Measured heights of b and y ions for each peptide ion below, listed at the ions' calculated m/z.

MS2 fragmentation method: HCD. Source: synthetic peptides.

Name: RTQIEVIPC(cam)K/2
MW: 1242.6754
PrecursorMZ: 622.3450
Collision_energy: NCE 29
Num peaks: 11
147.113 6 y1
307.143 9 y2
314.674 2 b5++
364.208 3 b6++
404.196 89 y3
420.751 2 b7++
517.280 4 y4
628.341 7 b5
727.410 18 b6
840.494 100 b7
1097.577 8 b9

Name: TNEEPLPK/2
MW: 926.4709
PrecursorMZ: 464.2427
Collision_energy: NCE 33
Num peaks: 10
147.113 16 y1
216.098 24 b2
244.166 100 y2
345.140 4 b3
357.250 5 y3
454.302 42 y4
474.183 2 b4
583.345 8 y5
712.388 24 y6
826.430 10 y7

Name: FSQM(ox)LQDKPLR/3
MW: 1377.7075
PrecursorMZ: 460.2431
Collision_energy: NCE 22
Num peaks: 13
235.108 15 b2
257.179 1 y4++
314.692 2 y5++
378.722 2 y6++
385.256 6 y3
435.264 5 y7++
508.781 18 y8++
510.202 2 b4
513.351 4 y4
572.811 58 y9++
616.327 100 y10++
628.378 2 y5
756.436 1 y6

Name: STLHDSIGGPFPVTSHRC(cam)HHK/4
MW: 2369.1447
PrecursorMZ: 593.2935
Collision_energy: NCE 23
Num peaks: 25
147.113 1 y1
420.212 10 y10+++
434.712 3 b9++
469.235 4 y11+++
483.238 9 b10++
501.586 29 y12+++
520.593 8 y13+++
531.754 2 y8++
539.600 6 y14+++
556.772 6 b11++
577.295 1 y15+++
581.288 5 y9++
629.815 100 y10++
641.289 5 b6
690.334 2 y18+++
703.349 11 y11++
728.029 2 y19+++
737.362 2 y5
751.875 15 y12++
754.373 6 b7
780.386 5 y13++
808.897 20 y14++
811.394 5 b8
868.416 23 b9
1112.537 3 b11

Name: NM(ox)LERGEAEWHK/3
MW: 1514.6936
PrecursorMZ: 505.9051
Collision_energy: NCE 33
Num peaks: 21
147.113 19 y1
235.629 2 y3++
262.086 28 b2
284.172 16 y2
300.150 1 y4++
335.669 6 y5++
375.170 2 b3
423.692 1 b7++
459.211 37 b8++
470.251 13 y3
506.752 13 y8++
571.273 78 y9++
599.294 8 y4
627.815 100 y10++
660.313 2 b5
670.331 14 y5
701.333 15 y11++
799.373 2 y6
856.395 4 y7
1046.457 2 b9
1232.536 3 b10

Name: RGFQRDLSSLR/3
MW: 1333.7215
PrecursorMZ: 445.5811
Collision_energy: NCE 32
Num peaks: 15
175.119 100 y1
288.203 15 y2
323.183 10 b5++
361.198 15 b3
375.235 24 y3
380.696 32 b6++
462.267 56 y4
480.754 10 b8++
489.257 33 b4
524.270 65 b9++
561.307 9 y9++
575.351 42 y5
580.812 21 b10++
589.817 65 y10++
690.378 29 y6

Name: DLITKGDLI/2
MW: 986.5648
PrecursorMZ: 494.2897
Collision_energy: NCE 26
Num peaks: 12
132.102 26 y1
229.118 53 b2
245.186 5 y2
342.202 9 b3
380.234 8 y7++
443.250 4 b4
545.329 11 y5
628.366 14 b6
646.377 73 y6
743.393 13 b7
759.461 100 y7
856.477 19 b8

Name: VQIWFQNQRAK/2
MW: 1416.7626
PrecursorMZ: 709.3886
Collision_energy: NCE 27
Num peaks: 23
147.113 4 y1
218.150 3 y2
228.134 100 b2
341.218 36 b3
374.251 5 y3
446.243 3 y7++
502.310 5 y4
527.298 9 b4
539.283 20 y8++
595.825 52 y9++
600.817 2 b9++
616.353 14 y5
636.336 2 b10++
659.854 20 y10++
674.366 5 b5
744.411 24 y6
802.425 2 b6
891.480 48 y7
1044.526 2 b8
1077.559 59 y8
1190.643 40 y9
1200.627 2 b9
1271.664 2 b10

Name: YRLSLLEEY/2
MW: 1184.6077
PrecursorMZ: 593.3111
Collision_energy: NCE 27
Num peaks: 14
182.081 79 y1
311.124 10 y2
320.172 4 b2
373.732 4 b6++
433.256 1 b3
438.253 7 b7++
440.166 4 y3
502.774 4 b8++
520.288 4 b4
553.250 2 y4
633.372 29 b5
746.456 66 b6
875.499 100 b7
1004.541 78 b8

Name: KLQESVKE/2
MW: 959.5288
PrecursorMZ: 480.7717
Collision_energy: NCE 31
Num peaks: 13
148.060 55 y1
242.186 18 b2
276.155 100 y2
370.245 18 b3
375.224 14 y3
462.256 23 y4
499.287 14 b4
586.320 23 b5
591.298 23 y5
685.388 86 b6
719.357 50 y6
813.483 14 b7
832.441 55 y7